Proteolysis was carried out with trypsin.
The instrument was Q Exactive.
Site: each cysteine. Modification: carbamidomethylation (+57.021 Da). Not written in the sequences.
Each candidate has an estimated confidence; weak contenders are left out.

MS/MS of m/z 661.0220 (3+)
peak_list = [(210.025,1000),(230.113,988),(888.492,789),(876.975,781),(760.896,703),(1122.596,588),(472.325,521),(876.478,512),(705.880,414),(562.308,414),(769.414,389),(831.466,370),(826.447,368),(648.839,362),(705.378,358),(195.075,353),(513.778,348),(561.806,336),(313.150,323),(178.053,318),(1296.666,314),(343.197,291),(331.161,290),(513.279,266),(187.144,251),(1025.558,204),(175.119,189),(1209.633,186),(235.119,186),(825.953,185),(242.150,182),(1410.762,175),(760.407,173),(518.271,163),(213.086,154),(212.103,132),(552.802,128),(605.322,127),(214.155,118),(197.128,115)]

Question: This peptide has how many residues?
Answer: 18 residues long.

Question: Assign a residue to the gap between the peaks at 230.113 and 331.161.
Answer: The gap is 101.048, which matches threonine (T), residue mass 101.048.

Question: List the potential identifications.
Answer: TQTIQLSSPHGPFDLAIR [confident, 99%]

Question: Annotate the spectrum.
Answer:
- y1, 175.119
- b2-H2O, 212.103
- b2-NH3, 213.086
- int. IQ-CO, 214.155
- b2, 230.113
- int. PH, 235.119
- int. IQ, 242.150
- b3-H2O, 313.150
- b3, 331.161
- int. QTI, 343.197
- y4, 472.325
- y9++, 513.279
- y10-H2O++, 552.802
- y10++, 561.806
- y10++ iso1, 562.308
- y11++, 605.322
- y12++, 648.839
- y13++, 705.378
- y13++ iso1, 705.880
- y14-H2O++, 760.407
- y14-NH3++, 760.896
- y14++, 769.414
- y15++, 825.953
- y7, 831.466
- y16++, 876.478
- y16++ iso1, 876.975
- y8, 888.492
- y9, 1025.558
- y10, 1122.596
- y11, 1209.633
- y12, 1296.666

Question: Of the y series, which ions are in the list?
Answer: y1, y4, y7, y8, y9, y10, y11, y12, y13, y14, y15 and y16.

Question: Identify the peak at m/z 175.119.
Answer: The peak at m/z 175.119 is the ion y1, which here means the last residue (R), charge 1+.